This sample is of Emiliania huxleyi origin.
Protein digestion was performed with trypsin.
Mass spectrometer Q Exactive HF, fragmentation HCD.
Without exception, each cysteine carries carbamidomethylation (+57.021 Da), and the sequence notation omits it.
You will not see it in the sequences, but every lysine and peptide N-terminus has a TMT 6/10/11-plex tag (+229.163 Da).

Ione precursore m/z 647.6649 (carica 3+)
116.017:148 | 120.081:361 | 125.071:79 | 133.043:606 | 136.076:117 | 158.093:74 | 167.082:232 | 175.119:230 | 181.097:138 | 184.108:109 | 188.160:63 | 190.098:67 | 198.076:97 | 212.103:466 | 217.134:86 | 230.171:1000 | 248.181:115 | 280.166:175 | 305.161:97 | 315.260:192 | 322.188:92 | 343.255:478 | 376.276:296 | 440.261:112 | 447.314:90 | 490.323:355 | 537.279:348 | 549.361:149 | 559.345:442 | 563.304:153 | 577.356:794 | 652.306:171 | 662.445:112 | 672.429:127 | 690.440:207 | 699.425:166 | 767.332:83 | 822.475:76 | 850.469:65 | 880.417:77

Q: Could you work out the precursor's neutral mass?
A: The value is 1939.973 Da, the product of (m/z − 1.00728) and 3.

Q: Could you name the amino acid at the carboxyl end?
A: That is arginine (R).

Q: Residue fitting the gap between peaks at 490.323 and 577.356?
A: The gap comes to 87.033. The residue that fits is serine (S), residue mass 87.032.

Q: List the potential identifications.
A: LFSLCPNLDDSQFR
Chance of being right: 99%
Lower-ranked matches: none

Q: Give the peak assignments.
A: 230.171 is whole tag | 577.356 is b3 | 133.043 is immonium C(cam) | 343.255 is b1 | 212.103 is internal PN | 559.345 is b3-H2O | 120.081 is immonium F | 490.323 is b2 | 537.279 is y4 | 175.119 is y1 | 690.440 is b4 | 315.260 is a1 | 652.306 is y5 | 549.361 is a3 | 672.429 is b4-H2O | 662.445 is a4 | 184.108 is internal PN-CO | 305.161 is y2-NH3 | 322.188 is y2 | 767.332 is y6 | 880.417 is y7 | 822.475 is a5 | 158.093 is y1-NH3 | 850.469 is b5

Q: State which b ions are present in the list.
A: b1, b2, b3, b4 and b5.

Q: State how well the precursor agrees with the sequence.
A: The computed m/z is 647.6628; the error is therefore +3.3 ppm.